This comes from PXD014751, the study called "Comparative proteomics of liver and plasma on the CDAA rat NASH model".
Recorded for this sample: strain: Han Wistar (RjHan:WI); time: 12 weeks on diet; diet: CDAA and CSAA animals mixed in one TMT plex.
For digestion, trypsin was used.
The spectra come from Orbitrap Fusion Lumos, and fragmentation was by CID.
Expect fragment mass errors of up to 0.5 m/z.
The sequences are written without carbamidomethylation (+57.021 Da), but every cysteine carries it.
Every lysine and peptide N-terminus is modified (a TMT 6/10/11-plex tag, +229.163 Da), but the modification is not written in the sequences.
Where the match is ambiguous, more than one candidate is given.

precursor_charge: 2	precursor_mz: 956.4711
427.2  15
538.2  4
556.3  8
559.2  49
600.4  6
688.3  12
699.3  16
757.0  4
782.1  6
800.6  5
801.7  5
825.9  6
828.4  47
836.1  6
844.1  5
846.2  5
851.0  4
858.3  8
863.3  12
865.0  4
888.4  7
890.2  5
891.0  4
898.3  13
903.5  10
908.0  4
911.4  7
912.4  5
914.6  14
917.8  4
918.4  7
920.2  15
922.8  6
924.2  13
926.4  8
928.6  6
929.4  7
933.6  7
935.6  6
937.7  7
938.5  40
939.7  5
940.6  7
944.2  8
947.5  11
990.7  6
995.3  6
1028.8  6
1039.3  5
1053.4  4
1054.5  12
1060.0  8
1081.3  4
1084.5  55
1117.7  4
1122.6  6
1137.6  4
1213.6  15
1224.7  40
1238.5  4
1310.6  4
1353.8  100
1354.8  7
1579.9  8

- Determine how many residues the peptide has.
  15 residues long.

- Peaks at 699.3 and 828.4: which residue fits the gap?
  They sit 129.1 apart, and that matches glutamate (E) (residue mass 129.0).

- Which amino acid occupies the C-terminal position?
  Asparagine, written N.

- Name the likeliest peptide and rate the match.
  QLEVEPEGLEPEAEN (confidence 0.99)

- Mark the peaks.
  - 559.2: y5
- 600.4: b3
- 688.3: y6
- 699.3: b4
- 800.6: a5
- 828.4: b5
- 858.3: y8
- 947.5: precursor-H2O^2
- 1054.5: b7
- 1084.5: y10
- 1213.6: y11
- 1224.7: b9
- 1353.8: b10
- 1354.8: b10 iso1
- 1579.9: b12

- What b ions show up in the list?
  b3, b4, b5, b7, b9, b10 and b12.

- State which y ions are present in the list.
  y5, y6, y8, y10 and y11.

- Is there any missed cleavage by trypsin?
  Missed sites: 0.

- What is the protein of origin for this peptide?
  Lon protease homolog, mitochondrial (Lonp1, Q924S5), residues 207 to 221.